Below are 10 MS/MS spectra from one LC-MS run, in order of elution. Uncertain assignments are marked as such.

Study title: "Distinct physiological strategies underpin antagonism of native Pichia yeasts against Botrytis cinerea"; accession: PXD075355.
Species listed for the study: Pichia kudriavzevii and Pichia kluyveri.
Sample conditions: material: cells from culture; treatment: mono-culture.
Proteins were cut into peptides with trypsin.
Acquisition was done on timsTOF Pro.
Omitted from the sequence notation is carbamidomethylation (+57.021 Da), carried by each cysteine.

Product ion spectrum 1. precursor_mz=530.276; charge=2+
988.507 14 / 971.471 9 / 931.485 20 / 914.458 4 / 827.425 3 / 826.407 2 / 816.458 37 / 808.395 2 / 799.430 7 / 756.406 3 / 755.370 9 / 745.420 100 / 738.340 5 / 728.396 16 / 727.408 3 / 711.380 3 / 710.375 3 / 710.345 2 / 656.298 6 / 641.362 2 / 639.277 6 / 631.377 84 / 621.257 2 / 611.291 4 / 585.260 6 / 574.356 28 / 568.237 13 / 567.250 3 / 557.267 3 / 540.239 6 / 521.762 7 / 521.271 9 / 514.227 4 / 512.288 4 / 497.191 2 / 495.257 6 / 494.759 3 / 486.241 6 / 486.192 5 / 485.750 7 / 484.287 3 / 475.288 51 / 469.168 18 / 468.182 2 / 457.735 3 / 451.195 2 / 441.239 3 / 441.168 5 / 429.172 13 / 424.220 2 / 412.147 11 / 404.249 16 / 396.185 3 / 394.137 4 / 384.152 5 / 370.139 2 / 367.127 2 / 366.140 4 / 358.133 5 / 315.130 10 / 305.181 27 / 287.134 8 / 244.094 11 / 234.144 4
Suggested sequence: AGDANGVAVASK, 99%
Formula: C43H74N14O17
Taxon: Pichia kluyveri
Observed mass: 1058.537 Da
Residues whose order the peaks leave open: S11-K12
Ion assignments: {"y2": 234.144, "b3": 244.094, "a4": 287.134, "y3": 305.181, "b4": 315.130, "y4": 404.249, "b5-NH3": 412.147, "b5": 429.172, "y10-NH3++": 457.735, "b6-H2O": 468.182, "b6-NH3": 469.168, "y5": 475.288, "y11-H2O++": 485.750, "b6": 486.192, "y11-NH3++": 486.241, "y11++": 494.759, "parent-H2O++": 521.271, "parent-NH3++": 521.762, "a7": 557.267, "b7-H2O": 567.250, "b7-NH3": 568.237, "y6": 574.356, "b7": 585.260, "y7": 631.377, "b8-NH3": 639.277, "b8": 656.298, "y8-H2O": 727.408, "y8-NH3": 728.396, "b9-NH3": 738.340, "y8": 745.420, "b9": 755.370, "y9-NH3": 799.430, "b10-H2O": 808.395, "y9": 816.458, "b10": 826.407, "y10-NH3": 914.458, "y10": 931.485, "y11-NH3": 971.471, "y11": 988.507}

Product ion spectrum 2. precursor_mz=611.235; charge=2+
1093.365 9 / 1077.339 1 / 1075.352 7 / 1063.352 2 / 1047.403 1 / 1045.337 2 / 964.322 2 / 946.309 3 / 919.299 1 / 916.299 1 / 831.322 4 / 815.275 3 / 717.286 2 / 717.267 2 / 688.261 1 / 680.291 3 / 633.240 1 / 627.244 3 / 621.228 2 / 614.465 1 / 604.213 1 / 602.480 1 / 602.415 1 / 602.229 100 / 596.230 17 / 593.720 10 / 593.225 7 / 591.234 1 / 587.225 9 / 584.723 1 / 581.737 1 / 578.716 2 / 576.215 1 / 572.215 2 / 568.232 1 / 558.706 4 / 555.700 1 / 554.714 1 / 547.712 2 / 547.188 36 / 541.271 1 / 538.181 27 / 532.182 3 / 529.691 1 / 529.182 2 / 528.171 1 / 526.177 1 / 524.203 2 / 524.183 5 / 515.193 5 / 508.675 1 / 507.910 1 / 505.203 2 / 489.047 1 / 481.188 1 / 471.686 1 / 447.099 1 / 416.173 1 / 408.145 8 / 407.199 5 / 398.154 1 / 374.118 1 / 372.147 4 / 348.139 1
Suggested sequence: unknown
Observed mass: 1220.455 Da

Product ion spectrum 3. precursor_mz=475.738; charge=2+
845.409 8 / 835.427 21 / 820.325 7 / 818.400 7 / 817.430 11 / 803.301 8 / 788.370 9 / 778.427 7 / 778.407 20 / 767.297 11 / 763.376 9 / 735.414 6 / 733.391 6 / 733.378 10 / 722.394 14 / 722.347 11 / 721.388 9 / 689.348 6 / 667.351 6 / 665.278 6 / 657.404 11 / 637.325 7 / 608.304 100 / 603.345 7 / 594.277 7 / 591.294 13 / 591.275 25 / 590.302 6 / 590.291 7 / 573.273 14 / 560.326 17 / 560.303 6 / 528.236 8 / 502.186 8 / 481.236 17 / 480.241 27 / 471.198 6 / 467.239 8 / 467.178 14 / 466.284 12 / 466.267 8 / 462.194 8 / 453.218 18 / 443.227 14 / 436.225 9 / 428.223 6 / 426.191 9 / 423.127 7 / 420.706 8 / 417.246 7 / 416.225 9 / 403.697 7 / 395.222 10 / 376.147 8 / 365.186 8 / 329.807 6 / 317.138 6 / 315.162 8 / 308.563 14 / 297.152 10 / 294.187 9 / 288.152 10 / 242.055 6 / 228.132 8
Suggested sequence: NGGIQGEFK via the M+1 peak, 45%; alternatively N[+0.9840]GGIQGEFK, 45%
The extra dalton could be deamidation or an isotope peak.
Taxon: Pichia kluyveri
Observed mass: 949.461 Da (M+1 peak)
Ion assignments for the leading candidate: {"internal-GGI": 228.132, "y2": 294.187, "internal-QGEF": 462.194, "y4": 480.241, "y5-H2O": 590.291, "y5-NH3": 591.275, "y5-H2O isotope": 591.294, "y5": 608.304, "y6": 721.388, "y6 isotope": 722.394, "y7": 778.407, "y8-H2O": 817.430, "y8-NH3": 818.400, "y8": 835.427}

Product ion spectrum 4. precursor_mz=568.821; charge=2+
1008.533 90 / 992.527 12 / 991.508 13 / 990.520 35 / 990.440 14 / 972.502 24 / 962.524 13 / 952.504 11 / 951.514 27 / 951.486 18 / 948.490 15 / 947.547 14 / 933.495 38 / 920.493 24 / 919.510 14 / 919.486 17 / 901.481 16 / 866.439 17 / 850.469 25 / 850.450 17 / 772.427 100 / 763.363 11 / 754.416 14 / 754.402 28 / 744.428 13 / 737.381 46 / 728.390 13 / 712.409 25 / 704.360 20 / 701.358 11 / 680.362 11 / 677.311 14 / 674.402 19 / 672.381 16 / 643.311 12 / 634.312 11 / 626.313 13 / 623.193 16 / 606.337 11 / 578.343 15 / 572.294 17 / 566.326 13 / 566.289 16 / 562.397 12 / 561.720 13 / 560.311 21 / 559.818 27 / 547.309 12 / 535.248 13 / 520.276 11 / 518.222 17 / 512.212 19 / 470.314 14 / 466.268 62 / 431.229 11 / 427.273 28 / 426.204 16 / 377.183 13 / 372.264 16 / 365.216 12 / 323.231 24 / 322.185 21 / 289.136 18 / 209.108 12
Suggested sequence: KGTIGDVTFAK, 99%
Formula: C51H85N13O16
Taxon: Pichia kluyveri
Observed mass: 1135.627 Da
Residues whose order the peaks leave open: none
Ion assignments: {"y3": 365.216, "y4": 466.268, "parent-H2O++": 559.818, "parent-NH3++": 560.311, "b6": 572.294, "y6": 680.362, "y7": 737.381, "a8": 744.428, "b8-H2O": 754.416, "b8": 772.427, "y8": 850.469, "b9-H2O": 901.481, "b9": 919.486, "y9-H2O": 933.495, "y9": 951.514, "a10": 962.524, "b10-H2O": 972.502, "b10": 990.520, "y10-NH3": 991.508, "y10": 1008.533}

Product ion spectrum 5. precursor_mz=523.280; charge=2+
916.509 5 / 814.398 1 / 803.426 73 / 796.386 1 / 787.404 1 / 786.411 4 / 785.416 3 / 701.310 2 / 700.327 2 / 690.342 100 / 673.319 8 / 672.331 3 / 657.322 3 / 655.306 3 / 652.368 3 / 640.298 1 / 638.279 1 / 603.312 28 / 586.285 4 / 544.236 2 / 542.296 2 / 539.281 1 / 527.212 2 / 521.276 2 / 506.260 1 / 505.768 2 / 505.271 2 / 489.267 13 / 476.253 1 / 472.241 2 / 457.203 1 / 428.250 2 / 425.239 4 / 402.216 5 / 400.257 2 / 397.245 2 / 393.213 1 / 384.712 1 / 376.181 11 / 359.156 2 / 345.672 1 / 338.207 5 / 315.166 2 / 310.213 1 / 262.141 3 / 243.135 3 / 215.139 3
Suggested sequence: Q[+0.9840]LLSNINDK, 99%
Formula: C44H76N12O17
Taxon: Pichia kluyveri
Observed mass: 1044.545 Da
Residues whose order the peaks leave open: D8-K9
Ion assignments: {"a2": 215.139, "b2": 243.135, "y2": 262.141, "internal-LSN": 315.166, "b3-H2O": 338.207, "y6++": 345.672, "y3-NH3": 359.156, "y3": 376.181, "y7-H2O++": 393.213, "y7++": 402.216, "b4-H2O": 425.239, "internal-LLSN": 428.250, "internal-NIND": 457.203, "y4-NH3": 472.241, "y4": 489.267, "b5-H2O": 539.281, "y5-NH3": 586.285, "y5": 603.312, "b6-H2O": 652.368, "y6-H2O": 672.331, "y6-NH3": 673.319, "y6": 690.342, "y7-H2O": 785.416, "y7-NH3": 786.411, "y7": 803.426, "y8": 916.509}

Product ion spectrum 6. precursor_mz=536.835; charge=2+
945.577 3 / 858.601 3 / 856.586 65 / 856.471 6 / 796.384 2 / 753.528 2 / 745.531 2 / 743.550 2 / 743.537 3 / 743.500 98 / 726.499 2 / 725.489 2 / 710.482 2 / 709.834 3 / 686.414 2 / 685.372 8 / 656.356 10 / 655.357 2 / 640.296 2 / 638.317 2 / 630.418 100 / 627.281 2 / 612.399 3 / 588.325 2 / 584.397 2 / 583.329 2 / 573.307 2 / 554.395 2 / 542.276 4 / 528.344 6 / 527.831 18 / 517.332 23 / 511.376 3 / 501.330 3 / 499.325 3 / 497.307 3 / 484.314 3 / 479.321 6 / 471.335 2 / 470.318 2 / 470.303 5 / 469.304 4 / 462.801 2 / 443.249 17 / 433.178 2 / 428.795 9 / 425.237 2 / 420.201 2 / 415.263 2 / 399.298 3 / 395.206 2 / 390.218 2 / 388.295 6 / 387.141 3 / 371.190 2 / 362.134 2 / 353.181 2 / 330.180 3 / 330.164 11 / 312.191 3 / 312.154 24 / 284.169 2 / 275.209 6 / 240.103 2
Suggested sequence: EISLLKELK, 35%
Observed mass: 1071.655 Da
Ion assignments: {"b3-H2O": 312.154, "b3": 330.164, "b4-H2O": 425.237, "b4": 443.249, "internal-LLKE": 484.314, "y4-H2O": 499.325, "y4": 517.332, "parent-H2O++": 527.831, "y5": 630.418, "y6-H2O": 725.489, "y6": 743.500}

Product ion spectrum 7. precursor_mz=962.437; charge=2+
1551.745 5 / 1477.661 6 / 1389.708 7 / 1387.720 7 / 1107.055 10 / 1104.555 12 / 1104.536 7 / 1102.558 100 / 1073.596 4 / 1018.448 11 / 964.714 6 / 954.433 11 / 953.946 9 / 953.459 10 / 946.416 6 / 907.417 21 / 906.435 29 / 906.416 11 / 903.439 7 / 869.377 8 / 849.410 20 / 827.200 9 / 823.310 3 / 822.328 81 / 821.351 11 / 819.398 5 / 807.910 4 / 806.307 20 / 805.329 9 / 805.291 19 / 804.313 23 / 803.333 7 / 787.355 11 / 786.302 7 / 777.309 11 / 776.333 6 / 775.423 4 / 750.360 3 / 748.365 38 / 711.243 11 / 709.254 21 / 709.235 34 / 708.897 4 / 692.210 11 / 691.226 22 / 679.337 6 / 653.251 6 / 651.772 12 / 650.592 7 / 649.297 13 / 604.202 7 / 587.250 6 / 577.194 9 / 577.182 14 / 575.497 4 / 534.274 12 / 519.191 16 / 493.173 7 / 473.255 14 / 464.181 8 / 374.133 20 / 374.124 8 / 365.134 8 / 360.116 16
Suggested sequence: N[+0.9840]GNSYGDIPVGTVDSWNK, 85%; alternatively NGN[+0.9840]SYGDIPVGTVDSWNK, 10%
Same sequence; the site is what is uncertain.
Formula: C83H122N22O31
Taxon: Pichia kluyveri
Observed mass: 1922.859 Da
Residues whose order the peaks leave open: N1-N3, Y5-D7, P9-V10, W16-K18
Ion assignments for the leading candidate: {"b4": 374.133, "b5-H2O": 519.191, "y4": 534.274, "b6-NH3": 577.194, "y5": 649.297, "b7-H2O": 691.226, "b7-NH3": 692.210, "b7": 709.235, "y6": 748.365, "b8-H2O": 804.313, "b8-NH3": 805.291, "y15++": 819.398, "b8": 822.328, "y7": 849.410, "y8": 906.435, "b10": 1018.448, "y10": 1102.558, "b15": 1477.661}

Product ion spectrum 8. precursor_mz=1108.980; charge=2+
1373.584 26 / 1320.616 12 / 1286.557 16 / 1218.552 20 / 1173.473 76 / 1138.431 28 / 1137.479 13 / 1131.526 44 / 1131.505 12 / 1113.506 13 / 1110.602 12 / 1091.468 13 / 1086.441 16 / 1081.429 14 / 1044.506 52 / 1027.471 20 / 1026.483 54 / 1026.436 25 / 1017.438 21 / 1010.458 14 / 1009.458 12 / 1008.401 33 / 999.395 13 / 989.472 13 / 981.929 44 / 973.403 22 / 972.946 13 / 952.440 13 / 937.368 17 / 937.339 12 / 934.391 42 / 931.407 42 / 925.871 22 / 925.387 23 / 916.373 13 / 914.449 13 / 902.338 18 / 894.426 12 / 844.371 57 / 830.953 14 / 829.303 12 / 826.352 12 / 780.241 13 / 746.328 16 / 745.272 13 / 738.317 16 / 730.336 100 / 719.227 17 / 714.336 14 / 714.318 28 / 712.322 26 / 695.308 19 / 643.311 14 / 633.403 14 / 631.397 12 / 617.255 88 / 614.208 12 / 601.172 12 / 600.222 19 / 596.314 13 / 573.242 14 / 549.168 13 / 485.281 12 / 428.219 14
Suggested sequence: SEQSNAINSISSTCGDDTIAF, 90%
Formula: C89H141N25O39S
Taxon: Pichia kluyveri
Observed mass: 2215.945 Da
Residues whose order the peaks leave open: S1-A6, T13-C14, G15-F21
Ion assignments: {"b6-NH3": 600.222, "b6": 617.255, "b7-H2O": 712.322, "b7": 730.336, "y7": 738.317, "b8": 844.371, "b9": 931.407, "y9": 999.395, "b10-H2O": 1026.483, "b10-NH3": 1027.471, "b10": 1044.506, "y10": 1086.441, "b11-H2O": 1113.506, "b11": 1131.526, "y11": 1173.473, "b12": 1218.552, "y12": 1286.557, "y13": 1373.584}

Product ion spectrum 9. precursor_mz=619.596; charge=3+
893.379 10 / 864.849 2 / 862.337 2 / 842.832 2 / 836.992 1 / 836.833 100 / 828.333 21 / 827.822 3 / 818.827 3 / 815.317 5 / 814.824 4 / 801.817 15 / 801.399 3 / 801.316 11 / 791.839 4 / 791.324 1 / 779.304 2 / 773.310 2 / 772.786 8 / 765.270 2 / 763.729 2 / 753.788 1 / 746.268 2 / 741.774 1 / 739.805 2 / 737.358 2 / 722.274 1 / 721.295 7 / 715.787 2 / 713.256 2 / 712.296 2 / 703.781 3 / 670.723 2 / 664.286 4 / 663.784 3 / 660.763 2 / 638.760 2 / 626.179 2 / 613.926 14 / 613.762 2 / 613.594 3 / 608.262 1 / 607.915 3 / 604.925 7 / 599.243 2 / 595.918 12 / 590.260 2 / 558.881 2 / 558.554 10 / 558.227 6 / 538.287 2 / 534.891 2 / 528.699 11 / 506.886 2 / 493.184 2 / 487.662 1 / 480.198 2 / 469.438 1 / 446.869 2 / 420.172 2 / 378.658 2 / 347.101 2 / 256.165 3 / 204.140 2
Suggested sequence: unknown
Observed mass: 1855.766 Da

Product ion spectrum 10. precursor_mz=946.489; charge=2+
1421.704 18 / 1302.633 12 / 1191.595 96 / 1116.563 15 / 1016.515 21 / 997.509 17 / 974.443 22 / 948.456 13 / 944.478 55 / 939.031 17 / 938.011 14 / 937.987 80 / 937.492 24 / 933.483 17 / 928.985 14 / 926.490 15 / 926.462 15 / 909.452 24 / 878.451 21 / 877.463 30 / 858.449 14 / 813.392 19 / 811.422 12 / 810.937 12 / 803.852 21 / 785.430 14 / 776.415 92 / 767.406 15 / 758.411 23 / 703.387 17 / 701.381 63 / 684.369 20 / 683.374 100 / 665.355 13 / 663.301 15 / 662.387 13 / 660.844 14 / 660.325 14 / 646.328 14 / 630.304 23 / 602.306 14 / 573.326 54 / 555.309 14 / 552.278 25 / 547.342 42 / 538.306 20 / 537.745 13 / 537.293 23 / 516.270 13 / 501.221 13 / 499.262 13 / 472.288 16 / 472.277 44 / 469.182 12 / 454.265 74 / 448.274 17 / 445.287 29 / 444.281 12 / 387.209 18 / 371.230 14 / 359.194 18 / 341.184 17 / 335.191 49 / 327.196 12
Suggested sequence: TGLSLTQGWATNN[+0.9840]VLSTK, 85%; alternatively TGLSLTQGWATN[+0.9840]NVLSTK, 10%
Same sequence; the site is what is uncertain.
Formula: C82H134N22O29
Taxon: Pichia kluyveri
Observed mass: 1890.963 Da
Residues whose order the peaks leave open: T1-S4, N12-N13, S16-K18
Ion assignments for the leading candidate: {"y3": 335.191, "b4-H2O": 341.184, "b4": 359.194, "internal-GLSL": 371.230, "a5": 444.281, "y4": 448.274, "b5-H2O": 454.265, "b5": 472.277, "y5": 547.342, "b6-H2O": 555.309, "b6": 573.326, "y12++": 660.325, "b7-H2O": 683.374, "b7": 701.381, "b8": 758.411, "y14++": 767.406, "y7": 776.415, "y16-H2O++": 858.449, "y8": 877.463, "b9-H2O": 926.462, "parent-H2O++": 937.492, "parent-NH3++": 937.987, "b9": 944.478, "b10-H2O": 997.509, "b11": 1116.563, "y11": 1191.595, "y12-NH3": 1302.633}